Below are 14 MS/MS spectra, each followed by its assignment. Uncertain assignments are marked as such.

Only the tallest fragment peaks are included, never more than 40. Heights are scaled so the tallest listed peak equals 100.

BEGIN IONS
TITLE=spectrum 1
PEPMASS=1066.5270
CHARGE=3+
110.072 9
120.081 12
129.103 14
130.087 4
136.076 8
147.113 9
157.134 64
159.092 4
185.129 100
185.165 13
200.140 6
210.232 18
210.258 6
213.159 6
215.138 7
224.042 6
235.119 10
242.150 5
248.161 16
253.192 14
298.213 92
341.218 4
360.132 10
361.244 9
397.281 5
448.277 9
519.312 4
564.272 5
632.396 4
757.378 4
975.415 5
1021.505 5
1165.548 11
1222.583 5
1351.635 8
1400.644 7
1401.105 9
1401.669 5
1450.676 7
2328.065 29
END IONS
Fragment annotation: [(110.072, "immonium H"), (120.081, "immonium F"), (129.103, "y1-H2O"), (130.087, "y1-NH3"), (147.113, "y1"), (157.134, "a2"), (185.129, "b2"), (185.165, "int. LV-CO"), (213.159, "int. LV"), (215.138, "int. IT"), (235.119, "int. PH"), (242.150, "int. QL"), (248.161, "y2"), (298.213, "b3"), (360.132, "int. GC[+71.0371]Q"), (361.244, "y3"), (397.281, "b4"), (448.277, "y4"), (519.312, "y5"), (632.396, "y6"), (1222.583, "y11"), (1351.635, "y12"), (1400.644, "y24 2+"), (2328.065, "y20")]
Leading candidate: AILVGC[+71.0371]QLPHITDEHFENSMEELASLTK via the M+1 peak [very likely, 90%]
Measured neutral mass: 3196.559 Da (M+1 peak)

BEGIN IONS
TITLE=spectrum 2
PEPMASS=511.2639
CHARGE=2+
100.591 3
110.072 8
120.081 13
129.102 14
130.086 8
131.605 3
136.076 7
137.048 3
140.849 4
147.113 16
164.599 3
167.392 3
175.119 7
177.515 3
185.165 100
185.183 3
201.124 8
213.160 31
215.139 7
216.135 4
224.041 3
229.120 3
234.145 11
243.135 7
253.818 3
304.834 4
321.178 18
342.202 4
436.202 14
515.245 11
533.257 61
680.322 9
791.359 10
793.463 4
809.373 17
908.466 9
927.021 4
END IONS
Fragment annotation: [(120.081, "immonium F"), (129.102, "y1-H2O"), (130.086, "y1-NH3"), (147.113, "y1"), (185.165, "a2"), (213.160, "b2"), (215.139, "int. IE-CO"), (216.135, "y2-H2O"), (234.145, "y2"), (243.135, "int. IE"), (321.178, "y3"), (342.202, "b3"), (436.202, "y4"), (515.245, "y5-H2O"), (533.257, "y5"), (680.322, "y6"), (791.359, "y7-H2O"), (809.373, "y7")]
Leading candidate: VIEFPN(+0.98)SSK [near certain, 99%]
Measured neutral mass: 1020.513 Da

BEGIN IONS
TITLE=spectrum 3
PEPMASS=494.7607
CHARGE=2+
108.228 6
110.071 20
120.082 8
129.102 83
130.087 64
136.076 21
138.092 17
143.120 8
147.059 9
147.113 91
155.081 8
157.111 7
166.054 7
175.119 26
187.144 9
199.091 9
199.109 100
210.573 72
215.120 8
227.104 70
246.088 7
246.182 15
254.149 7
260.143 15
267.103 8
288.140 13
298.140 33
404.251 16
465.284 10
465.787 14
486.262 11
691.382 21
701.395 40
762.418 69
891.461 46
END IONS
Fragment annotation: [(129.102, "y1-H2O"), (130.087, "y1-NH3"), (147.113, "y1"), (199.109, "a2"), (227.104, "b2"), (246.182, "y2"), (260.143, "int. C[+71.0371]L-CO"), (288.140, "int. C[+71.0371]L"), (298.140, "b3"), (404.251, "y4"), (691.382, "y6"), (762.418, "y7"), (891.461, "y8")]
Leading candidate: PEAC[+71.0371]LSAVK [very likely, 90%]
Measured neutral mass: 987.507 Da

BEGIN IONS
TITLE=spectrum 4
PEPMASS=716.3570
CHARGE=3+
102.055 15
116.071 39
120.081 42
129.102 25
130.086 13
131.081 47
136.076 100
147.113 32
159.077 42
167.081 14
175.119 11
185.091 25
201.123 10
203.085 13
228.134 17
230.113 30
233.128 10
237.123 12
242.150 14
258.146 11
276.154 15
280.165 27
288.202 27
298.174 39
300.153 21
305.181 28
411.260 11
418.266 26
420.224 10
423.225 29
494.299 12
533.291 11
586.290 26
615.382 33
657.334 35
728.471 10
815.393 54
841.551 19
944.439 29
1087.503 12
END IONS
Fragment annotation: [(102.055, "immonium E"), (120.081, "immonium F"), (129.102, "y1-H2O"), (130.086, "y1-NH3"), (131.081, "a2"), (136.076, "immonium Y"), (147.113, "y1"), (159.077, "b2"), (167.081, "int. PS-H2O"), (185.091, "int. PS"), (201.123, "int. SI"), (228.134, "a3"), (230.113, "int. SAA"), (258.146, "y2-H2O"), (276.154, "y2"), (411.260, "int. PSIL"), (423.225, "y3"), (586.290, "y4"), (657.334, "y5"), (815.393, "y7"), (944.439, "y8"), (1087.503, "y9")]
Leading candidate: SAPSILTYLNE(+14.02)ESAAYFEK [very likely, 85%]
Measured neutral mass: 2146.049 Da

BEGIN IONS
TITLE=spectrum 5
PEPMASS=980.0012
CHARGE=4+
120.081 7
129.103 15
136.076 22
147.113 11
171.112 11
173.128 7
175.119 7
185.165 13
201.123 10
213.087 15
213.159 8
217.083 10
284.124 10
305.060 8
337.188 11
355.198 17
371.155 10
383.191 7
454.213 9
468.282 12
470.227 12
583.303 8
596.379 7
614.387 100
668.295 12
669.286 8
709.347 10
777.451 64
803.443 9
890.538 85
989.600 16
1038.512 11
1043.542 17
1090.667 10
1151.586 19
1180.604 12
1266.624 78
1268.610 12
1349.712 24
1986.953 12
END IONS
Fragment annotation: [(129.103, "y1-H2O"), (136.076, "immonium Y"), (147.113, "y1"), (171.112, "int. AV"), (173.128, "int. VT-CO"), (185.165, "int. VI-CO"), (201.123, "int. VT"), (213.087, "int. DP"), (213.159, "int. VI"), (217.083, "int. DT"), (284.124, "int. PDA"), (355.198, "int. PGTV"), (371.155, "int. SPDA"), (383.191, "int. PDAV"), (454.213, "b8-H2O 2+"), (468.282, "int. PGTVI"), (596.379, "y6-H2O"), (614.387, "y6"), (668.295, "b5"), (777.451, "y7"), (890.538, "y8"), (989.600, "y9"), (1038.512, "b9"), (1090.667, "y10"), (1151.586, "b10"), (1266.624, "b11"), (1349.712, "y13")]
Leading candidate: RHMQN(+0.98)GVTLIDPMNTYISPDAVIGSDTVIYPGTVIK [likely, 80%]; else RHMQ(+0.98)NGVTLIDPMNTYISPDAVIGSDTVIYPGTVIK [long shot, 5%]
These differ only in where the modification sits.
Measured neutral mass: 3915.976 Da

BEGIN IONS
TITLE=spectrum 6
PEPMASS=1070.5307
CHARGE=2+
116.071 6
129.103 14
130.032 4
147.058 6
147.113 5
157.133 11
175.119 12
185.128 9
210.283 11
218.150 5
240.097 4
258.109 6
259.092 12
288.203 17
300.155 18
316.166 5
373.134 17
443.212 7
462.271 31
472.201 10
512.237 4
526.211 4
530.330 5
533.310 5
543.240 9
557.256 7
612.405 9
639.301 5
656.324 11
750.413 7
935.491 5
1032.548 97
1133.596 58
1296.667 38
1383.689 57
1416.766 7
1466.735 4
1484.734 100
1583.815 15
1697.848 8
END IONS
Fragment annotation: [(157.133, "a2"), (175.119, "y1"), (185.128, "b2"), (240.097, "int. E(+14.02)N-H2O"), (258.109, "int. E(+14.02)N"), (259.092, "int. DE(+14.02)"), (288.203, "y2"), (300.155, "b3"), (373.134, "int. DE(+14.02)N"), (443.212, "b4"), (472.201, "int. DE(+14.02)NV"), (530.330, "y4"), (557.256, "b5"), (639.301, "b6-NH3"), (656.324, "b6"), (750.413, "y6"), (935.491, "y8"), (1032.548, "y9"), (1133.596, "y10"), (1296.667, "y11"), (1383.689, "y12"), (1466.735, "y13-H2O"), (1484.734, "y13"), (1583.815, "y14"), (1697.848, "y15")]
Leading candidate: AIDE(+14.02)NVTSYTPNAGYLELR [very likely, 90%]
Measured neutral mass: 2139.047 Da

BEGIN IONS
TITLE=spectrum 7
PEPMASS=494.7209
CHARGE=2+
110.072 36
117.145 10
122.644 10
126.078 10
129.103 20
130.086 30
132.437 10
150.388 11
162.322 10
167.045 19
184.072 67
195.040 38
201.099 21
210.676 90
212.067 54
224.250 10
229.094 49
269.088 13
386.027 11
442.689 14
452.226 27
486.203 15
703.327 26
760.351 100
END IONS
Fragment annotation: [(110.072, "immonium H"), (129.103, "y1-H2O"), (130.086, "y1-NH3"), (201.099, "a2"), (212.067, "b2-NH3"), (229.094, "b2"), (269.088, "b3-NH3"), (452.226, "y4"), (486.203, "precursor-NH3 2+"), (703.327, "y7"), (760.351, "y8")]
Leading candidate: NNGGGHAN(-17.03)HK [toss-up, 40%]
Measured neutral mass: 987.427 Da

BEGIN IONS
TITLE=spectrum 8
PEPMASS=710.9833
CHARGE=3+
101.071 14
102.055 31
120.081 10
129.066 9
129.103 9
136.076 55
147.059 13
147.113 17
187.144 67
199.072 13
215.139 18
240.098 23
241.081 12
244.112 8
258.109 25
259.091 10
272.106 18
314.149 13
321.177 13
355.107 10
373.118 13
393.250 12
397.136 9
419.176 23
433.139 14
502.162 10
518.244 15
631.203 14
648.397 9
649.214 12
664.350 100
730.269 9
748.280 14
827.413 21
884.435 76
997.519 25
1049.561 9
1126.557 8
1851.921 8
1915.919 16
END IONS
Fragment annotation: [(101.071, "immonium Q"), (102.055, "a1"), (120.081, "immonium F"), (129.103, "y1-H2O"), (136.076, "immonium Y"), (147.113, "y1"), (199.072, "b2-H2O"), (240.098, "int. EQ-H2O"), (241.081, "int. EE-H2O"), (244.112, "int. PC[+71.0371]-CO"), (258.109, "int. EQ"), (259.091, "int. EE"), (272.106, "int. PC[+71.0371]"), (373.118, "b3-H2O"), (393.250, "y3"), (419.176, "int. PC[+71.0371]F"), (433.139, "int. C[+71.0371]EE"), (502.162, "b4-H2O"), (518.244, "int. PC[+71.0371]FV"), (631.203, "b5-H2O"), (649.214, "b5"), (664.350, "y5"), (730.269, "b6-H2O"), (748.280, "b6"), (827.413, "y6"), (884.435, "y7"), (997.519, "y8"), (1126.557, "y9")]
Leading candidate: ESC[+71.0371]EEVEQELGYPC[+71.0371]FVK [very likely, 90%]
Measured neutral mass: 2129.928 Da

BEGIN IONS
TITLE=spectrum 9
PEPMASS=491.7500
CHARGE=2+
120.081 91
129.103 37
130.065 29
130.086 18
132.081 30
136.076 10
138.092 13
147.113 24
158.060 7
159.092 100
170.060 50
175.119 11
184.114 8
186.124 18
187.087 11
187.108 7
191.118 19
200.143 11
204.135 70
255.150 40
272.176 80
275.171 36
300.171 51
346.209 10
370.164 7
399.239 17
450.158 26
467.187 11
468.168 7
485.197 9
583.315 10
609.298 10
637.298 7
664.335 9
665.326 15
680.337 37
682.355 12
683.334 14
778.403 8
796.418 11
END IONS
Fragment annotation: [(129.103, "y1-H2O"), (130.086, "y1-NH3"), (147.113, "y1"), (159.092, "immonium W"), (186.124, "y2-H2O"), (187.108, "y2-NH3"), (204.135, "y2"), (272.176, "a2"), (275.171, "y3"), (300.171, "b2"), (346.209, "y4"), (399.239, "b3"), (467.187, "y5-H2O"), (468.168, "y5-NH3"), (485.197, "y5"), (609.298, "a5"), (637.298, "b5"), (665.326, "y7-H2O"), (683.334, "y7"), (778.403, "y8-H2O"), (796.418, "y8")]
Leading candidate: WLVVDAAGK + an aluminium ion in place of three protons (+23.958 Da) (site open) [very likely, 90%]
Measured neutral mass: 981.485 Da

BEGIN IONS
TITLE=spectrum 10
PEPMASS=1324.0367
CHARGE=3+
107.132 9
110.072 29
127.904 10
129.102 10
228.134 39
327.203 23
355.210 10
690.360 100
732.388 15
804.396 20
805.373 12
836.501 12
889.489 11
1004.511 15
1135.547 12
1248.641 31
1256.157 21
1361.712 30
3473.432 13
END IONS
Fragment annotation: [(110.072, "immonium H"), (129.102, "y1-H2O"), (228.134, "b3"), (327.203, "b4"), (690.360, "y7"), (804.396, "y8"), (889.489, "b9"), (1004.511, "y10"), (1135.547, "y11"), (1248.641, "y12"), (1361.712, "y13")]
Leading candidate: AGVVLNPHTPVQVIEHVFDDLDLVLLMTVNPGFGGQK via the M+1 peak [very likely, 90%]
Measured neutral mass: 3969.088 Da (M+1 peak)

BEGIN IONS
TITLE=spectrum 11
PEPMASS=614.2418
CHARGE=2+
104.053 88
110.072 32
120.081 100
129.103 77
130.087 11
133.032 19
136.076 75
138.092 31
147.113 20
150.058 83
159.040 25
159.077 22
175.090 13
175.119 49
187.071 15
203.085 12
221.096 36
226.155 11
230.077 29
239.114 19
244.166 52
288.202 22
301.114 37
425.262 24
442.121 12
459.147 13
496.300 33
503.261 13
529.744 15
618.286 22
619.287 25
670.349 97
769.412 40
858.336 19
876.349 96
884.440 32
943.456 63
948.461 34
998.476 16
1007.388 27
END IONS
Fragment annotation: [(104.053, "immonium M"), (110.072, "immonium H"), (136.076, "immonium Y"), (150.058, "y1"), (203.085, "y2-H2O"), (221.096, "y2"), (239.114, "b2"), (858.336, "b8-H2O"), (876.349, "b8"), (1007.388, "b9")]
Leading candidate: THGDYSTNMAM [very likely, 85%]
Measured neutral mass: 1226.469 Da

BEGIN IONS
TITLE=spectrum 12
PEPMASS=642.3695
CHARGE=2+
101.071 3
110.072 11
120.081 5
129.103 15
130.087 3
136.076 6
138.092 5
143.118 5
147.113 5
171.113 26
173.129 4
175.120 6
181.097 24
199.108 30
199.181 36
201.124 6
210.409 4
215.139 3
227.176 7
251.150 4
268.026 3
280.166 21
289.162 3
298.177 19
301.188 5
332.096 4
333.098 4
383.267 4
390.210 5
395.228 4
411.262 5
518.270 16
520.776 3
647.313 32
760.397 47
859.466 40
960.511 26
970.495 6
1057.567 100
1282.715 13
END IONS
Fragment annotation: [(101.071, "immonium Q"), (171.113, "int. PT-CO"), (173.129, "int. TV-CO"), (175.120, "y1"), (181.097, "int. PT-H2O"), (199.108, "int. PT"), (199.181, "a2"), (201.124, "int. TV"), (227.176, "b2"), (280.166, "int. PTV-H2O"), (289.162, "y2"), (298.177, "int. PTV"), (390.210, "y3"), (411.262, "int. IPTV"), (518.270, "y4"), (520.776, "y9-NH3 2+"), (647.313, "y5"), (760.397, "y6"), (859.466, "y7"), (960.511, "y8"), (1057.567, "y9")]
Leading candidate: LIPTVIEQTNR [near certain, 99%]
Measured neutral mass: 1282.724 Da

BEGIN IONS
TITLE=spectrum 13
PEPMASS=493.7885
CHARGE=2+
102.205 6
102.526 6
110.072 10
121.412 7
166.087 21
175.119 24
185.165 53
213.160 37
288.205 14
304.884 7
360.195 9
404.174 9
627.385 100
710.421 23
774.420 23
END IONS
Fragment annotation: [(175.119, "y1"), (185.165, "a2"), (213.160, "b2"), (288.205, "y2"), (360.195, "b3"), (627.385, "y5"), (710.421, "y6-CH4SO"), (774.420, "y6")]
Leading candidate: IVM(+15.99)PIELR [near certain, 99%]
Measured neutral mass: 985.562 Da

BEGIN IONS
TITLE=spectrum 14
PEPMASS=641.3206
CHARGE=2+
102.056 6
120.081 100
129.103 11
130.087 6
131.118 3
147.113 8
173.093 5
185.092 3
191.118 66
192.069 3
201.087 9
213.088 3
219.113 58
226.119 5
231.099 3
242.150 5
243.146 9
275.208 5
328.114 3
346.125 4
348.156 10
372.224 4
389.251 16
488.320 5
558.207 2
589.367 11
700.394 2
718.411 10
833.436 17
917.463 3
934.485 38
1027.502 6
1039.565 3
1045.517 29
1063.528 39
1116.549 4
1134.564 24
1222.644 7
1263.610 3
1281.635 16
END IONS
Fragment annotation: [(102.056, "immonium E"), (120.081, "immonium F"), (129.103, "y1-H2O"), (130.087, "y1-NH3"), (147.113, "y1"), (173.093, "int. AE-CO"), (191.118, "a2"), (201.087, "int. AE"), (213.088, "int. ET-H2O"), (219.113, "b2"), (231.099, "int. ET"), (243.146, "int. NK"), (275.208, "y2"), (328.114, "int. ETD-H2O"), (346.125, "int. ETD"), (348.156, "b3"), (372.224, "y3-NH3"), (389.251, "y3"), (488.320, "y4"), (589.367, "y5"), (700.394, "y6-H2O"), (718.411, "y6"), (833.436, "y7"), (917.463, "y8-NH3"), (934.485, "y8"), (1045.517, "y9-H2O"), (1063.528, "y9"), (1116.549, "y10-H2O"), (1134.564, "y10"), (1281.635, "precursor")]
Leading candidate: FAETDETVNKK [near certain, 99%]
Measured neutral mass: 1280.627 Da

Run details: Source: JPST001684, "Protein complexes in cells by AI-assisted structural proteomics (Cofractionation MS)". Organism: Bacillus subtilis subsp. subtilis str. 168. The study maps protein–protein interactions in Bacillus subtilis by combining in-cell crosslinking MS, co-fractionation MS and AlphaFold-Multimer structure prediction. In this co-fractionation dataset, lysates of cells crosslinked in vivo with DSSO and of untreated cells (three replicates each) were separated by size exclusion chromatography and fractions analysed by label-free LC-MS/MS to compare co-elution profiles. For digestion, trypsin was used. Spectrometer: Q Exactive.